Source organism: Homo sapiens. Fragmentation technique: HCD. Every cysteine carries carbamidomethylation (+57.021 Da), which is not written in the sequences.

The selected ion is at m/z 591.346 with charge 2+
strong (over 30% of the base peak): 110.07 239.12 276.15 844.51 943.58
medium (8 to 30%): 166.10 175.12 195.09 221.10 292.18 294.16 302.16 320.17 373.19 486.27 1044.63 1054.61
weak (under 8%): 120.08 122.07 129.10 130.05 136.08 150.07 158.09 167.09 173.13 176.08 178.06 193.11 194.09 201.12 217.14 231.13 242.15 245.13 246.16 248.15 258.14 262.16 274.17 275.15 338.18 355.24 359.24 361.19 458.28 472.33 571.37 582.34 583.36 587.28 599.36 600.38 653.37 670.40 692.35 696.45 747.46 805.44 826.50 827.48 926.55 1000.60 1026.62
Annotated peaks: 175.12 y1 +R, 246.16 y2 +A, 359.24 y3 +L, 472.33 y4 +L, 600.38 y5 +Q, 747.46 y6 +F, 844.51 y7 +P, 943.58 y8 +V, 1044.63 y9 +T, 239.12 b2 +HT, 338.18 b3 +V, 158.09 y1-NH3, 583.36 y5-NH3, 827.48 y7-NH3, 926.55 y8-NH3, 1026.62 y9-H2O, 221.10 b2-H2O, 320.17 b3-H2O, 692.35 b6-H2O, 805.44 b7-H2O, 582.34 prec-H2O(2+), 173.13 TV-CO internal, 201.12 TV internal, 217.14 PF-CO internal, 242.15 QL internal, 245.13 PF internal, 355.24 QLL internal, 373.19 PFQ internal, 486.27 PFQL internal, 599.36 PFQLL internal, 670.40 PFQLLA internal, 110.07 imm. H, 120.08 imm. F
Sequence: HTVPFQLLAR
Conf.: near certain, 99%
Could also be: nothing close
Mods: none
Formula: C55H88N16O13
Species: Homo sapiens